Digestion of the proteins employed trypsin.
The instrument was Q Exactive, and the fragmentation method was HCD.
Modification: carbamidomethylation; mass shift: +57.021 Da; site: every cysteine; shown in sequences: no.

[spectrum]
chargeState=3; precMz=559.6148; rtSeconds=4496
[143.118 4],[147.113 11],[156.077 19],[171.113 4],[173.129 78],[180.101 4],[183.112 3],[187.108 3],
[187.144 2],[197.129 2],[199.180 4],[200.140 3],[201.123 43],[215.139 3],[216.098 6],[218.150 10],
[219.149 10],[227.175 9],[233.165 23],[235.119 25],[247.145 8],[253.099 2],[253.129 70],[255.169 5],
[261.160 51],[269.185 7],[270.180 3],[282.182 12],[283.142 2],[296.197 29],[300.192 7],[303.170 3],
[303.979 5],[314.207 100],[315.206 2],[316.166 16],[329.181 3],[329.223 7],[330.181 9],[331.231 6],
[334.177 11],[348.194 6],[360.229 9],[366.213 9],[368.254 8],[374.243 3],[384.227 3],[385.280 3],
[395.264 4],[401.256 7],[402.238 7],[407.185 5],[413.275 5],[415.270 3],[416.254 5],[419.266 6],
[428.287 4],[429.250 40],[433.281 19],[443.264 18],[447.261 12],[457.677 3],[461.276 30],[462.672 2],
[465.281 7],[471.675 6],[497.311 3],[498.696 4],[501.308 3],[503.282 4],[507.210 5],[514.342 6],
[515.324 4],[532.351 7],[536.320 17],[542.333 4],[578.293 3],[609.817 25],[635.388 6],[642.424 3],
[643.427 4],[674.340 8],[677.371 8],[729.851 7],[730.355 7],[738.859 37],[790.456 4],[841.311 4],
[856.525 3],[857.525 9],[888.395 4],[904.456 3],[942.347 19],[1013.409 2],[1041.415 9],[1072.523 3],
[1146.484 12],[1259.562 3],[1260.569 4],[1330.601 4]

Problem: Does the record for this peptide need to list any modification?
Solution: The answer is no.

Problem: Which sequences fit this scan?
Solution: SLEEPREFWGDIAK
Conf.: very strong

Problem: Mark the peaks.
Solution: 147.113 is y1 | 173.129 is a2 | 183.112 is b2-H2O | 200.140 is y2-H2O | 201.123 is b2 | 218.150 is y2 | 314.207 is y3-NH3 | 331.231 is y3 | 503.282 is y5 | 609.817 is y10^2+ | 674.340 is y11^2+ | 729.851 is y12-H2O^2+ | 730.355 is y12-H2O^2+ isotope | 738.859 is y12^2+

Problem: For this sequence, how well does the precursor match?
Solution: m/z calculated: 559.6141. Resulting error: +1.2 ppm.